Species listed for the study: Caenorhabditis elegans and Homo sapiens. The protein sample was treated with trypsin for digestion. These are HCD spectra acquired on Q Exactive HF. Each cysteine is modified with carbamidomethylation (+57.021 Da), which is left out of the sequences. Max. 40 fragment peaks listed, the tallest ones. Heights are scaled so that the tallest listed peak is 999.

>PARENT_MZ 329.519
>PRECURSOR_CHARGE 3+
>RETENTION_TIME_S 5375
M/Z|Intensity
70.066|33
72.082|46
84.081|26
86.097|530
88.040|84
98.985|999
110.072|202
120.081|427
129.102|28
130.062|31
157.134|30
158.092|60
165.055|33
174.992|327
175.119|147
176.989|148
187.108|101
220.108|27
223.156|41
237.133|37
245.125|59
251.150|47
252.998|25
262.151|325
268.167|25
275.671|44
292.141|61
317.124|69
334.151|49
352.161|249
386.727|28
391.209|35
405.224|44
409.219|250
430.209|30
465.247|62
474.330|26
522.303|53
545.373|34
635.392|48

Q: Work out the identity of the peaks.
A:
175.119	y1
262.151	y2
409.219	y3
522.303	y4
635.392	y5
386.727	y6²⁺
352.161	b3
465.247	b4
158.092	y1-NH3
245.125	y2-NH3
391.209	y3-H2O
334.151	b3-H2O
88.040	a1
187.108	a2
223.156	HL-CO internal
237.133	VH internal
251.150	HL internal
72.082	imm V
86.097	imm L/I
110.072	imm H
120.081	imm F

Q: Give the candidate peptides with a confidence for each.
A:
  DVHLLFSR - 99%

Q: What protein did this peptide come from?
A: Large ribosomal subunit protein mL43 (mrpl-34, O02220, Caenorhabditis elegans), residues 119 to 126.

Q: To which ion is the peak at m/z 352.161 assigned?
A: The peak at m/z 352.161 comes from b3, that is, the first 3 residues (DVH), charge 1+.

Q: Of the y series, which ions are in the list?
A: y1, y2, y3, y4, y5 and y6.

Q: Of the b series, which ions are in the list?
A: b3 and b4.